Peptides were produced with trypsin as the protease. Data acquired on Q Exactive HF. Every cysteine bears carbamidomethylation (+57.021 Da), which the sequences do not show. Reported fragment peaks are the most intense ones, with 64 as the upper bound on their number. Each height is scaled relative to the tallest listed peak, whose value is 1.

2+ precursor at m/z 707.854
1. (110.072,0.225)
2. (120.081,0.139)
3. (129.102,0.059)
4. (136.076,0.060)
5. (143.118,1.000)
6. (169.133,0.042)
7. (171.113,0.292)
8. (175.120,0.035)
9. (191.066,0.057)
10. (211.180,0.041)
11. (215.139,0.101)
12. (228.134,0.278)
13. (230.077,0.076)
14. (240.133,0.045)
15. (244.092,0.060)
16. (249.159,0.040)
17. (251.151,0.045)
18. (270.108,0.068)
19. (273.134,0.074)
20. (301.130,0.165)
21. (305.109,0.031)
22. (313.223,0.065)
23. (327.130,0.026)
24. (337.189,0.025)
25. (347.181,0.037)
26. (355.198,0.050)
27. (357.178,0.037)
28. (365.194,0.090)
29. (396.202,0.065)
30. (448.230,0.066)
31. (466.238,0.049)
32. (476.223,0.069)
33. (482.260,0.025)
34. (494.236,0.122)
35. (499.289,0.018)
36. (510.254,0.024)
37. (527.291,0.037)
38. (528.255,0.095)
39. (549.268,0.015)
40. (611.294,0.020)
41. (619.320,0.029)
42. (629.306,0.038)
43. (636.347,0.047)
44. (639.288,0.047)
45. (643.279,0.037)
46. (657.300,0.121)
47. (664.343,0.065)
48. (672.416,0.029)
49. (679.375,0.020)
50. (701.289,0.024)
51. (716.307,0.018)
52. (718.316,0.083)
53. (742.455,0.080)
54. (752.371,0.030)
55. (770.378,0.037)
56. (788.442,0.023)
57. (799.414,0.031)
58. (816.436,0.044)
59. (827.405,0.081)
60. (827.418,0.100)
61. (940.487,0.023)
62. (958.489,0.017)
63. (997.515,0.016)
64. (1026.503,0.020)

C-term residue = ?
Glycine, written G.

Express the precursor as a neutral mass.
Neutral mass: 1413.693 Da; formula: (m/z − 1.00728) × 2.

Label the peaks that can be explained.
110.072 -> imm H; 136.076 -> imm Y; 143.118 -> a2; 171.113 -> b2; 191.066 -> y2; 228.134 -> b3; 230.077 -> internal-ND; 244.092 -> internal-EN; 251.151 -> internal-IH; 273.134 -> internal-HY-CO; 301.130 -> internal-HY; 305.109 -> y3; 357.178 -> internal-IEN; 365.194 -> internal-NIH; 494.236 -> internal-ENIH; 528.255 -> internal-NIHY; 679.375 -> b7-H2O; 701.289 -> y6-NH3; 718.316 -> y6; 816.436 -> b8-H2O; 997.515 -> b9

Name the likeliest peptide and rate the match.
GIGIENIHYLNDG
Chance of being right: 99%
Alternative assignments: nothing close